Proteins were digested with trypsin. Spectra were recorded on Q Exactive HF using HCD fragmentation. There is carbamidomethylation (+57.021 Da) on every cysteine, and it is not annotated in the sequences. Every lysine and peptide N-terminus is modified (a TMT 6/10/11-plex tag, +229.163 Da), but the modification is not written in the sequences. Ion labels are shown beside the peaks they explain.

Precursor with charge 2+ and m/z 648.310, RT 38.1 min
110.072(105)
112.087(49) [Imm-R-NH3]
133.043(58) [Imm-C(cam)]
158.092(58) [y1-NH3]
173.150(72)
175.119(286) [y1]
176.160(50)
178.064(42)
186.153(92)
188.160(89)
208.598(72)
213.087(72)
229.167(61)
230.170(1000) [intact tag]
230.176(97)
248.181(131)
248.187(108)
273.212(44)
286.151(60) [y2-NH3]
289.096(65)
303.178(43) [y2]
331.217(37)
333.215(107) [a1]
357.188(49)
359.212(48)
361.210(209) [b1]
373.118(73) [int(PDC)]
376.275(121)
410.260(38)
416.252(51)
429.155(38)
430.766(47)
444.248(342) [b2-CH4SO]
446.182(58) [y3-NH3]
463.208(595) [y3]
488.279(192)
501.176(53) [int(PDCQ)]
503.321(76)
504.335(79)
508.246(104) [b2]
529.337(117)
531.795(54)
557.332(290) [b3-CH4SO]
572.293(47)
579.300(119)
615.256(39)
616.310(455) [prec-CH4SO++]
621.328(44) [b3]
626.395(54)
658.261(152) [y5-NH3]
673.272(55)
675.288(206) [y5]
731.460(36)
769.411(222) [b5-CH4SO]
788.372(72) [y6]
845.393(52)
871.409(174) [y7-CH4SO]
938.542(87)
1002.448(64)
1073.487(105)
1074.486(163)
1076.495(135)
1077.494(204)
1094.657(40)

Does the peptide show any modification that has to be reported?
Yes, record oxidation on M2.

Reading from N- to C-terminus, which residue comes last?
R, arginine.

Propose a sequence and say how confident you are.
MM[Oxidation]IPDCQR 0.98

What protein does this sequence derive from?
Tubulin-specific chaperone A (TBCA, O75347), residues 62 to 69.

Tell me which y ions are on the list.
y1, y2, y3, y5 and y6.

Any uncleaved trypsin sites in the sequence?
No, none.